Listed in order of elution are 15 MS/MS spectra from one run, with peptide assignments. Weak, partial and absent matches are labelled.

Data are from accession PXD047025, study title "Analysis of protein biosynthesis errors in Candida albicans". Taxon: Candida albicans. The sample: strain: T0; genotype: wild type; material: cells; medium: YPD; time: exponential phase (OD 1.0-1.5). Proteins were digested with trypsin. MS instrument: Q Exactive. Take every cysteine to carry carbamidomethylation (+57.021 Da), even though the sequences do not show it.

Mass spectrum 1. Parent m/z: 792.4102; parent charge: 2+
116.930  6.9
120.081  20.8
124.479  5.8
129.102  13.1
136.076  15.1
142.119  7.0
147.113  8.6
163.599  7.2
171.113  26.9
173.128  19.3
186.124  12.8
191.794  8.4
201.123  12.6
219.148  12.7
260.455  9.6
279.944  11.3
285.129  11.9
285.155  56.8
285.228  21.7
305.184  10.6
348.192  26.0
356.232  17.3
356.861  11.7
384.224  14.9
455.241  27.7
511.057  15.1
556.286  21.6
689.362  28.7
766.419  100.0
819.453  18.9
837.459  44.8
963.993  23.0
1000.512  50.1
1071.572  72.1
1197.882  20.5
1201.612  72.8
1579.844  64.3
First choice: GINVEAYAPLTHGNK
P(correct): 0.99
Chemical formula: C70H110N20O22
Protein: 2-dehydropantolactone reductase (CAALFM_C306860CA, Q5ADM5)
Annotation:
* 766.419 = y7+
* 1071.572 = y10+
* 285.155 = b3+
* 1000.512 = y9+
* 837.459 = y8+
* 455.241 = y4+
* 171.113 = b2+
* 556.286 = y5+
* 819.453 = y8-H2O+
* 356.232 = a4+
* 136.076 = imm Y
* 384.224 = b4+
* 129.102 = y1-H2O+
* 147.113 = y1+

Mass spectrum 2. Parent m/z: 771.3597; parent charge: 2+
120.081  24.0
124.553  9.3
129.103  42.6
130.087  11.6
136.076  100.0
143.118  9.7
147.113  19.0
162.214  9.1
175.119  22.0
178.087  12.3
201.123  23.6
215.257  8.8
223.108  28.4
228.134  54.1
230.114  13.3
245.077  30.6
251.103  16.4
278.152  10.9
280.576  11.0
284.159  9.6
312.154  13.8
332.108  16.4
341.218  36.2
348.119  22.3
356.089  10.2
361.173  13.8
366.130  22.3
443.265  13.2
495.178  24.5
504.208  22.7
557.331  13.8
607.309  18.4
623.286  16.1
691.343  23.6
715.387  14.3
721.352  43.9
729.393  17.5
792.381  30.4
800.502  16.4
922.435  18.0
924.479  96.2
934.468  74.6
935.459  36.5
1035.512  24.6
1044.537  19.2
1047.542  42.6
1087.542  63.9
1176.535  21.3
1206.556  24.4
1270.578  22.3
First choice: YSDEINVNSEIMK
P(correct): 0.99
Chemical formula: C65H104N16O25S
Protein: Chorismate mutase (ARO7, Q59TS4)
Annotation:
* 136.076 = imm Y
* 934.468 = y8+
* 721.352 = y6+
* 129.103 = y1-H2O+
* 1047.542 = y9+
* 223.108 = a2+
* 495.178 = b4+
* 366.130 = b3+
* 348.119 = b3-H2O+
* 147.113 = y1+
* 607.309 = y5+
* 251.103 = b2+
* 332.108 = SDE internal
* 130.087 = y1-NH3+
* 278.152 = y2+

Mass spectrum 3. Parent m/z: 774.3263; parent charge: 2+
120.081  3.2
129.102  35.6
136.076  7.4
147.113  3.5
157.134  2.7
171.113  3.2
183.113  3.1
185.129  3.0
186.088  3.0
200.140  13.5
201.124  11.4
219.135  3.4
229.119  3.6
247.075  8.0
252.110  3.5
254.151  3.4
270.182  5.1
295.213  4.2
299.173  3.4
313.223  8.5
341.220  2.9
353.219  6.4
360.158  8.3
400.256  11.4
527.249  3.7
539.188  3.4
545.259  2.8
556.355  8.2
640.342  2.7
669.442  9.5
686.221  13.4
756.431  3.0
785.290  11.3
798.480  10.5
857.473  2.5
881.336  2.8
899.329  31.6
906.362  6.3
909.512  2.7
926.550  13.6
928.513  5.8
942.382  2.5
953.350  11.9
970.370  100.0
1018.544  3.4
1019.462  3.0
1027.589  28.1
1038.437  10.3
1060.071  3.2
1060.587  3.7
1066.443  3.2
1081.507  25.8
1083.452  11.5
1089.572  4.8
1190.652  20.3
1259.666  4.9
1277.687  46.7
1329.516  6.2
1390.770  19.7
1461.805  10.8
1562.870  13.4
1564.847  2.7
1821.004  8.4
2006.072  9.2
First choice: NHDGDM[Oxidation]VNAIMDLS
P(correct): 0.99
Chemical formula: C61H98N18O25S2
Protein: Nascent polypeptide-associated complex subunit alpha (EGD2, Q5ANP2)
Annotation:
* 970.370 = b9+
* 899.329 = b8+
* 686.221 = b6+
* 953.350 = b9-NH3+
* 1083.452 = b10+
* 201.124 = y2-H2O+
* 785.290 = b7+
* 360.158 = IMD internal
* 1329.516 = b12+
* 252.110 = b2+
* 539.188 = b5+
* 299.173 = NAI internal
* 219.135 = y2+
* 1066.443 = b10-NH3+
* 1019.462 = b10-CH4SO+
* 881.336 = b8-H2O+
Looks chimeric with: AKIADSGLTALSYTQELRPGVK (3+, m/z 773.43): y1+ 147.113, b2+ 200.140, b3+ 313.223, y4+ 400.256, y5+ 556.355, y6+ 669.442, b8+ 756.431, y7+ 798.480, b9+ 857.473, b10+ 928.513, y9+ 1027.589, y10+ 1190.652, y11+ 1277.687, y12+ 1390.770, y13+ 1461.805

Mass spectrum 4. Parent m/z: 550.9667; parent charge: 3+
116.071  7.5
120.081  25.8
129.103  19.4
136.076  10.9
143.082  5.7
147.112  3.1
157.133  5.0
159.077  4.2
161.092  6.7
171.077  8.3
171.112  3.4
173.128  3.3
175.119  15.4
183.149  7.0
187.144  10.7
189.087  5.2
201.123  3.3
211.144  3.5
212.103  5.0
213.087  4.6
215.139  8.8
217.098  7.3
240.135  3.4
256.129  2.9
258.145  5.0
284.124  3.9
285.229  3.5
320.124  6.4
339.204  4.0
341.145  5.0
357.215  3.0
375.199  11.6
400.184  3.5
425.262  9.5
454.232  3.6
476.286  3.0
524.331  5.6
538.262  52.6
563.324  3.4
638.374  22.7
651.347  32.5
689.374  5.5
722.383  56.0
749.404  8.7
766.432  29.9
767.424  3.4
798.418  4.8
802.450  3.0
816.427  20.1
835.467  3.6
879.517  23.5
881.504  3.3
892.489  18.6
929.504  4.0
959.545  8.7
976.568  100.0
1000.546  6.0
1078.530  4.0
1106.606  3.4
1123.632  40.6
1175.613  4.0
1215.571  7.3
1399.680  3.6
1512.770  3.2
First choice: AIGVPAGLSIFYASER
P(correct): 0.60
Annotation:
* 766.432 = b9+
* 120.081 = imm F
* 879.517 = b10+
* 175.119 = y1+
* 136.076 = imm Y
* 157.133 = a2+

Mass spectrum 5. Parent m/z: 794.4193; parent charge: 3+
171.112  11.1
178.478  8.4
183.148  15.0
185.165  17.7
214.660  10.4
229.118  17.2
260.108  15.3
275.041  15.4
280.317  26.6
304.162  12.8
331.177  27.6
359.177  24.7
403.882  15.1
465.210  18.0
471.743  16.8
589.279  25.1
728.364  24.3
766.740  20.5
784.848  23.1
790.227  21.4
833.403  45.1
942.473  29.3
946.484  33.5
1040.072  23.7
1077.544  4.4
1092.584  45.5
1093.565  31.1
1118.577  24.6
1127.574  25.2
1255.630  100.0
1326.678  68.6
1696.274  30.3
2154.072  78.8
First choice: KVENQELTLAYGIDRVEFEK
P(correct): 0.90
Chemical formula: C106H169N27O35
Protein: Mitochondrial 37S ribosomal protein MRPS28 (CAALFM_CR01370CA, A0A1D8PRY0)
Annotation:
* 1255.630 = y10+
* 2154.072 = y18+
* 1326.678 = y11+
* 1092.584 = y9+
* 942.473 = b8+
* 1118.577 = y19-NH3++
* 728.364 = b6+
* 229.118 = VE internal
* 471.743 = b8++
* 171.112 = GI internal
* 1077.544 = y18++

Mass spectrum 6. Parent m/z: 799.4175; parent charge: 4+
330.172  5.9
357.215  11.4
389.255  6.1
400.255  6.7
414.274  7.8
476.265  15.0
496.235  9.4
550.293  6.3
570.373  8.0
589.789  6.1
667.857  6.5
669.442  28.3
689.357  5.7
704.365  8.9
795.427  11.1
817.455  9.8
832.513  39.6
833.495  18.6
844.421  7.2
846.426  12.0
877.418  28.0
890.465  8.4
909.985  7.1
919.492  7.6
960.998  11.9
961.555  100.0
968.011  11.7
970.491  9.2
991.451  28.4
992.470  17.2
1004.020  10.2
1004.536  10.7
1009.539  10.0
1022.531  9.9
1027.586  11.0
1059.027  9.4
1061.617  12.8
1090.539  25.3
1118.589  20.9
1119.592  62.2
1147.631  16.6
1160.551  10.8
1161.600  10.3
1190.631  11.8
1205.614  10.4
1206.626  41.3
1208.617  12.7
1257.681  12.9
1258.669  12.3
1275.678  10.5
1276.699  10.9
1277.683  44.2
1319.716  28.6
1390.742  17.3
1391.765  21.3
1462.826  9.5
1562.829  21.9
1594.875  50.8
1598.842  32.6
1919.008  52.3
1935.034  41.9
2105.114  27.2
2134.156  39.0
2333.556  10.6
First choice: ATDGGPHGAINVSVSEKAIDQSVEYVRPLGK
P(correct): 0.90
Chemical formula: C138H224N40O47
Annotation:
* 961.555 = y8+
* 1919.008 = y17+
* 832.513 = y7+
* 991.451 = b11+
* 669.442 = y6+
* 877.418 = b10+
* 2105.114 = y19+
* 1090.539 = b12+
* 1390.742 = y12+
* 1147.631 = y10+
* 476.265 = PHGAI internal
* 1257.681 = y11-H2O+
* 1258.669 = y11-NH3+
* 846.426 = b18++
* 1160.551 = b13-NH3+
* 1009.539 = y18++
* 496.235 = b11++
* 1059.027 = b22-H2O++
* 570.373 = y5+
* 414.274 = y4+

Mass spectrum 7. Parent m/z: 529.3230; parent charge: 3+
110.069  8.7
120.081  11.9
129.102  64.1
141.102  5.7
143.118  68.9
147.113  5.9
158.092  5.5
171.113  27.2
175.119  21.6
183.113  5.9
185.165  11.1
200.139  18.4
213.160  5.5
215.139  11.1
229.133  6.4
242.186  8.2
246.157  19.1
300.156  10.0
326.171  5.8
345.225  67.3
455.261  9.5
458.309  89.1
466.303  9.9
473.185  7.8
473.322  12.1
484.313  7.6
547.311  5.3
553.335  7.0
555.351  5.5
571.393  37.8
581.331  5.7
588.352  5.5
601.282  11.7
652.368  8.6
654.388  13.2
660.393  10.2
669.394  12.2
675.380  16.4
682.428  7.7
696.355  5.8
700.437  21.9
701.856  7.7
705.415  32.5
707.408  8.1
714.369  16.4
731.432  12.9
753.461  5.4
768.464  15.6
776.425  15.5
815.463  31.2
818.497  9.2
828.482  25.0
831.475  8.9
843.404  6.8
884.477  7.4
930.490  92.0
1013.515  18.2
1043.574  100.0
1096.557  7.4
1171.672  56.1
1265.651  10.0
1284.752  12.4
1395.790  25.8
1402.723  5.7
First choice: KLAELNVISSVTALK
P(correct): 0.90
Chemical formula: C71H128N18O22
Protein: Carbonic anhydrase (NCE103, Q5AJ71)
Annotation:
* 129.102 = y1-H2O+
* 705.415 = y7+
* 768.464 = b7+
* 669.394 = b6+
* 818.497 = y8+
* 652.368 = b6-NH3+
* 242.186 = b2+
* 147.113 = y1+
* 555.351 = b5+
Looks chimeric with: AVELKIDDELLVAR (3+, m/z 528.64): b2+ 171.113, y1+ 175.119, y2+ 246.157, b3+ 300.156, y3+ 345.225, y4+ 458.309, y5+ 571.393, y6+ 700.437, y7+ 815.463, b8+ 884.477, y8+ 930.490, b9+ 1013.515, y9+ 1043.574, y10+ 1171.672, y11+ 1284.752

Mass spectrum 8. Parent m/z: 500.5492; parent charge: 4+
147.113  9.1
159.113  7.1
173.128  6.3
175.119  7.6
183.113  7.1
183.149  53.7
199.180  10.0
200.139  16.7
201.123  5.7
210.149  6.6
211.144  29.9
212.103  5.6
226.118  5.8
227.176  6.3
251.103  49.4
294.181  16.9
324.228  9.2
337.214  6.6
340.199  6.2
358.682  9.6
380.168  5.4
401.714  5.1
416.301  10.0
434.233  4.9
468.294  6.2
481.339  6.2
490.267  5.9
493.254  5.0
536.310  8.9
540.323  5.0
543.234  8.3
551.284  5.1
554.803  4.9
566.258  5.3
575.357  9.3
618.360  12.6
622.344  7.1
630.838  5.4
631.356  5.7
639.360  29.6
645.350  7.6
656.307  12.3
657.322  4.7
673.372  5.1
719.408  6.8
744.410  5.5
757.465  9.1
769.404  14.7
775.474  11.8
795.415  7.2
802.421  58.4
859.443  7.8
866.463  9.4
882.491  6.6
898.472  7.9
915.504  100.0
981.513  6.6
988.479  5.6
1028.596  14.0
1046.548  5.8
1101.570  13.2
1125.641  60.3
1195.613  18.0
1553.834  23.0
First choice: IKFVSISVPILYGNHAIK
P(correct): 0.98
Chemical formula: C96H155N23O23
Protein: Protein AF-9 homolog (YAF9, Q59LC9)
Annotation:
* 915.504 = y8+
* 1125.641 = y10+
* 802.421 = y7+
* 639.360 = y6+
* 1028.596 = y9+
* 618.360 = b17+++
* 775.474 = b7+
* 575.357 = b5+
* 324.228 = PIL internal
* 147.113 = y1+
* 757.465 = b7-H2O+
* 898.472 = y8-NH3+
* 468.294 = y4+
* 380.168 = GNHA internal
* 401.714 = y7++
* 554.803 = y10-NH3++

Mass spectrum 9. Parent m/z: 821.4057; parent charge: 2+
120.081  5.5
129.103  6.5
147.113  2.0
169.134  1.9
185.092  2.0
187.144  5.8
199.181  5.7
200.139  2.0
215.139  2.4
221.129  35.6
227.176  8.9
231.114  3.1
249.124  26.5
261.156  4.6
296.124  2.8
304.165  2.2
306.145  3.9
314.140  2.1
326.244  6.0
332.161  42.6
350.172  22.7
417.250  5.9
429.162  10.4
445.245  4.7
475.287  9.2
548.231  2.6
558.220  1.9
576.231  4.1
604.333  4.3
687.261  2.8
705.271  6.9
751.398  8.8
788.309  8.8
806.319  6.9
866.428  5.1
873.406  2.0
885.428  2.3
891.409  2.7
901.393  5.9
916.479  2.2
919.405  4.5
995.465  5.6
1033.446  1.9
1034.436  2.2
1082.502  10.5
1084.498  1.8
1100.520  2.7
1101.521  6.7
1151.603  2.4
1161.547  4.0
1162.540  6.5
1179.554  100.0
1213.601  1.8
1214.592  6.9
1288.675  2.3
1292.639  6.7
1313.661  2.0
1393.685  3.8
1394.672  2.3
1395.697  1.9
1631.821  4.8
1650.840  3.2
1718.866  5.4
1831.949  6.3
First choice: TFTLPSEDFETLNK
P(correct): 0.99
Chemical formula: C74H112N16O26
Protein: Glycerol 2-dehydrogenase (NADP(+)) (GCY1, Q5ADT4)
Annotation:
* 1179.554 = y10+
* 332.161 = b3-H2O+
* 221.129 = a2+
* 249.124 = b2+
* 350.172 = b3+
* 1082.502 = y9+
* 429.162 = PSED internal
* 475.287 = y4+
* 751.398 = y6+
* 705.271 = PSEDFE internal
* 1292.639 = y11+
* 129.103 = y1-H2O+
* 187.144 = TL-CO internal
* 995.465 = y8+
* 120.081 = imm F
* 866.428 = y7+
* 445.245 = b4-H2O+
* 261.156 = y2+
* 604.333 = y5+
* 576.231 = PSEDF internal
* 1161.547 = y10-H2O+
* 1393.685 = y12+
* 231.114 = b2-H2O+
* 891.409 = b8+
* 215.139 = TL internal
* 873.406 = b8-H2O+
* 147.113 = y1+
* 185.092 = PS internal

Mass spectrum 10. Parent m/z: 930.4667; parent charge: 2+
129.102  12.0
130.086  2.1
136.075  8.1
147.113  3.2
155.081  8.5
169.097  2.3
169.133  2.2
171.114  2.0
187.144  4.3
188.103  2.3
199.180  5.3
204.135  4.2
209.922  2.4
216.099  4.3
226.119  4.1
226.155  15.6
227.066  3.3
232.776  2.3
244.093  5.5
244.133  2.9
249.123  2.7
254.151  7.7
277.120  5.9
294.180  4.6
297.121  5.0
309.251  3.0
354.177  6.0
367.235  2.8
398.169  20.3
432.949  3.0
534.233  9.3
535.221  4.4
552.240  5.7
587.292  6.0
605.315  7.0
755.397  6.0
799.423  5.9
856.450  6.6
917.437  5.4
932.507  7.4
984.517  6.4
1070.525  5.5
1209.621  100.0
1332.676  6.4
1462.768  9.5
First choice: [Gln->pyro-Glu]-QANTPGVPQQTSFQVFK
P(correct): 0.99
Chemical formula: C84H126N22O26
Protein: Mitochondrial thiamine pyrophosphate carrier 1 (YHM2, Q59NH3)
Annotation:
* 1209.621 = y10+
* 398.169 = b4+
* 129.102 = y1-H2O+
* 1462.768 = y13+
* 534.233 = b6-H2O+
* 155.081 = a2+
* 254.151 = PGV internal
* 605.315 = y10++
* 856.450 = y7+
* 984.517 = y8+
* 755.397 = y6+
* 354.177 = PQQ internal
* 552.240 = b6+
* 297.121 = b3+
* 294.180 = y2+
* 535.221 = b6-NH3+
* 216.099 = NT internal
* 226.119 = PQ internal
* 147.113 = y1+
* 188.103 = NT-CO internal
* 130.086 = y1-NH3+

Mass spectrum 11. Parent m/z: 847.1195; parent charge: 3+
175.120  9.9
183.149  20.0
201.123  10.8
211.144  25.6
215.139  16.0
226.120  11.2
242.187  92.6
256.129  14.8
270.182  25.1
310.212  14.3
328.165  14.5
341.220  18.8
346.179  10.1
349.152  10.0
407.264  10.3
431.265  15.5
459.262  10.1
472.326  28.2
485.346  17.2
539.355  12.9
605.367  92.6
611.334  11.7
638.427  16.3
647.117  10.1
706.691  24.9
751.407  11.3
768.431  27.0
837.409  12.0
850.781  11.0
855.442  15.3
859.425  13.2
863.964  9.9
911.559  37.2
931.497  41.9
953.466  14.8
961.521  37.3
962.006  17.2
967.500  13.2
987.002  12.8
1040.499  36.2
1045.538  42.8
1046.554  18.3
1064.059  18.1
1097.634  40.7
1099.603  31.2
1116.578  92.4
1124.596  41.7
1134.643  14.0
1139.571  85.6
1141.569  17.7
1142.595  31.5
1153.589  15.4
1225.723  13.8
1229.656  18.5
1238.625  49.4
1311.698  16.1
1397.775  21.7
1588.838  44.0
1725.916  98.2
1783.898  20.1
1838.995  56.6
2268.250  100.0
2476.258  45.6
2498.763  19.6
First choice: KPTVLVDNTSSPAIANYYPTFIK
P(correct): 0.90
Chemical formula: C118H183N27O35
Protein: Homoserine dehydrogenase (HOM6, Q5AIA2)
Annotation:
* 605.367 = y5+
* 242.187 = y2-H2O+
* 1116.578 = y9+
* 1045.538 = y8+
* 931.497 = y7+
* 1124.596 = b11-H2O+
* 1142.595 = b11+
* 768.431 = y6+
* 270.182 = b5++
* 1229.656 = y10+
* 638.427 = b6+
* 256.129 = SPA internal
* 328.165 = PTF-H2O internal
* 539.355 = b5+
* 611.334 = b12-H2O++
* 751.407 = y6-NH3+
* 407.264 = y3+
* 346.179 = PTF internal
* 459.262 = PTFI internal
* 349.152 = ANY internal

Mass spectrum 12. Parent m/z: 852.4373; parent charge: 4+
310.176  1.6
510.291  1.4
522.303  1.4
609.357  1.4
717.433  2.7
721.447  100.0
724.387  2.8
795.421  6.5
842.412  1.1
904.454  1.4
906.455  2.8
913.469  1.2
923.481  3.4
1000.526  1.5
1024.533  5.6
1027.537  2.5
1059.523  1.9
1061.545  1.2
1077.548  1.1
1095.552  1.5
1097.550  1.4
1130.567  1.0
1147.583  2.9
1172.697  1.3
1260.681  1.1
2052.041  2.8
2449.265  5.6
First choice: VESIKSLNEFLADKSYIDGTTATQADVTVYK
P(correct): 0.90
Chemical formula: C151H240N36O53
Protein: Translation elongation factor 1 subunit beta (EFB1, A0A1D8PM35)
Annotation:
* 795.421 = y7+
* 1024.533 = y9+
* 923.481 = y8+
* 1147.583 = b10+
* 724.387 = y6+
* 906.455 = y8-NH3+
* 310.176 = y2+
* 1095.552 = y10+
* 1000.526 = b9+
* 609.357 = y5+
* 904.454 = b16-NH3++
* 510.291 = y4+
* 1097.550 = b20-NH3++
* 1077.548 = y10-H2O+
* 1260.681 = b11+
* 1130.567 = y21++

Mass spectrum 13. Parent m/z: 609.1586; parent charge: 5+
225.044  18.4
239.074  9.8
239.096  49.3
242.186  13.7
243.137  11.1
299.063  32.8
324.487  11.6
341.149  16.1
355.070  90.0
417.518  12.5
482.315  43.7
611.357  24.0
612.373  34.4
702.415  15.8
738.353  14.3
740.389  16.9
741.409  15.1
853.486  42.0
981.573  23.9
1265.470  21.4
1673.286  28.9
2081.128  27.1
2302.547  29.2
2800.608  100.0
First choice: LKPQDLGIDKIENKLEILKIEEPPIR
P(correct): 0.60
Annotation:
* 2800.608 = y24+
* 482.315 = y4+
* 853.486 = y7+
* 611.357 = y5+
* 981.573 = y8+
* 740.389 = y6+
* 341.149 = PQD internal
* 242.186 = b2+

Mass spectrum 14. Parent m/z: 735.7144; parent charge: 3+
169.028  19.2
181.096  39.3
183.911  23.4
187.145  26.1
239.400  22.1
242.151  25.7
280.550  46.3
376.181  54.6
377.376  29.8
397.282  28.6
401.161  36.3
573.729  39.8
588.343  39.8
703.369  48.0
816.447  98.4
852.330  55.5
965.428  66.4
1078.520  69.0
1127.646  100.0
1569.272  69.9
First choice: NSDKEDYLLPTILDVINDK
P(correct): 0.90
Chemical formula: C97H157N23O35
Protein: CID domain-containing protein (CAALFM_C210700CA, Q5A5P9)
Annotation:
* 1127.646 = y10+
* 816.447 = y7+
* 1078.520 = b9+
* 965.428 = b8+
* 852.330 = b7+
* 376.181 = y3+
* 703.369 = y6+
* 588.343 = y5+

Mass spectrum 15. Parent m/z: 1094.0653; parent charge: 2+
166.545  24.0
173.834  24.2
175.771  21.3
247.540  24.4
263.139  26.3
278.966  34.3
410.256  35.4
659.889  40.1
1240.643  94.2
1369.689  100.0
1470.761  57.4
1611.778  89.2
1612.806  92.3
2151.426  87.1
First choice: YVSLLNQEGVISWAAAYFR
P(correct): 0.60
Annotation:
* 1369.689 = y12+
* 1240.643 = y11+
* 1611.778 = y14+
* 263.139 = b2+